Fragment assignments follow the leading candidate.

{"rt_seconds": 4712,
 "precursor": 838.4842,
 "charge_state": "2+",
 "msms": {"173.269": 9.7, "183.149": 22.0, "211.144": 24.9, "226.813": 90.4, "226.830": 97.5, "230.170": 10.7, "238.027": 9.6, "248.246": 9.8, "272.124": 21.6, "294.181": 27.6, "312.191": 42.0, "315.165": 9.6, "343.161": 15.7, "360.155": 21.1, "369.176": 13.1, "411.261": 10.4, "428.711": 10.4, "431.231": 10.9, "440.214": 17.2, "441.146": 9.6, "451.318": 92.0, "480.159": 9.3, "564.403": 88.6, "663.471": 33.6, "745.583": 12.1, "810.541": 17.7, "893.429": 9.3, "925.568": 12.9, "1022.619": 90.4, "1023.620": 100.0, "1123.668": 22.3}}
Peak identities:
- y1+, 451.318
- y2+, 564.403
- y3+, 663.471
- y4+, 810.541
- y5+, 925.568
- y6+, 1022.619
- y7+, 1123.668
- b3+, 272.124
- b4+, 343.161
- b5+, 440.214
- a4+, 315.165
- internal PI-CO, 183.149
- internal PI, 211.144
- internal PIT-H2O, 294.181
- internal PIT, 312.191
- internal PDF, 360.155
- y6+ isotope, 1023.620
Sequence: VGDAPITPDFVLK[TMTpro] [0.99]
Mods: a TMTpro tag on K13
Matched intensity: 68%
Bond coverage: 10 of 12

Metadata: The protease here was trypsin. Instrument for these spectra: Orbitrap Fusion Lumos.